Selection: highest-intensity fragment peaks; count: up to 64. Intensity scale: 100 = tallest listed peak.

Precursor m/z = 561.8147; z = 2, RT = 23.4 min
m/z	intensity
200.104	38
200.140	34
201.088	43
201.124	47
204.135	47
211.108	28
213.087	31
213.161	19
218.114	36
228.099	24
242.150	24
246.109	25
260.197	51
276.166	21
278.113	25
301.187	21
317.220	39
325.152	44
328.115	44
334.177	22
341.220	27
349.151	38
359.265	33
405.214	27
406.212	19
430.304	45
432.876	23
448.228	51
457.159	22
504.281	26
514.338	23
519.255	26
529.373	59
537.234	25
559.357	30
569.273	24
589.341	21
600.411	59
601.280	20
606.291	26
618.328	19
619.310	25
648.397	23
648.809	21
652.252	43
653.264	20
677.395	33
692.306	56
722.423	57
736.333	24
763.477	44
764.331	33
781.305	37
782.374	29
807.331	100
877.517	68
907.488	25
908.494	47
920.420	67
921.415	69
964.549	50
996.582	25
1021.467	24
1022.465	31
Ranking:
- [Carbamidomethyl]-TSNYAVAVIK	medium
Neutral mass: 1121.615 Da
Fragment ions:
877.517 → y_8
529.373 → y_5
600.411 → y_6
260.197 → y_2
964.549 → y_9
430.304 → y_4
763.477 → y_7
349.151 → int. NYA
218.114 → a_2
359.265 → y_3
341.220 → int. AVAV
405.214 → int. YAVA
246.109 → b_2
228.099 → b_2-H2O
242.150 → int. AVA
334.177 → int. YAV

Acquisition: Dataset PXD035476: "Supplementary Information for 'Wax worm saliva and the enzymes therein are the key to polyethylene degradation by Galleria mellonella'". Taxonomy: Galleria mellonella. The sample: material: saliva; time: larva; medium: beeswax. The sample was digested using trypsin. The instrument used was Q Exactive HF.